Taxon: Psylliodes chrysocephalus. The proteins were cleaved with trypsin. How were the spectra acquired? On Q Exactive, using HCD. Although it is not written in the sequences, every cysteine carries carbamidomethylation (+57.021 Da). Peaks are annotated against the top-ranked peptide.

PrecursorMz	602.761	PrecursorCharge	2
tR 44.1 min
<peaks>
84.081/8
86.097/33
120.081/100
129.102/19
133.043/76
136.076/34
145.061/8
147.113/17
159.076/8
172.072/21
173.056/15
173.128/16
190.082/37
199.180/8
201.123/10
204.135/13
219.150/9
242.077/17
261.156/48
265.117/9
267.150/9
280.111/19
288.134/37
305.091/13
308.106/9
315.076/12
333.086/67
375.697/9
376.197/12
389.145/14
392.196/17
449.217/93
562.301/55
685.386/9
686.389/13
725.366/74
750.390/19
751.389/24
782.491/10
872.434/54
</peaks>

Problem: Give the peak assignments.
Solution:
* 120.081 = immonium F
* 449.217 = y5
* 133.043 = immonium C(cam)
* 725.366 = y7
* 333.086 = b3
* 562.301 = y6
* 872.434 = y8
* 261.156 = y3
* 136.076 = immonium Y
* 86.097 = immonium L/I
* 280.111 = int(CF-CO)
* 129.102 = y1-H2O
* 392.196 = y4
* 147.113 = y1
* 173.056 = b2
* 305.091 = a3
* 204.135 = y2
* 315.076 = b3-H2O
* 308.106 = int(CF)
* 84.081 = immonium K-NH3
* 145.061 = a2

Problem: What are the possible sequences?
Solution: DGCFYIGMGGK
Match probability: 0.99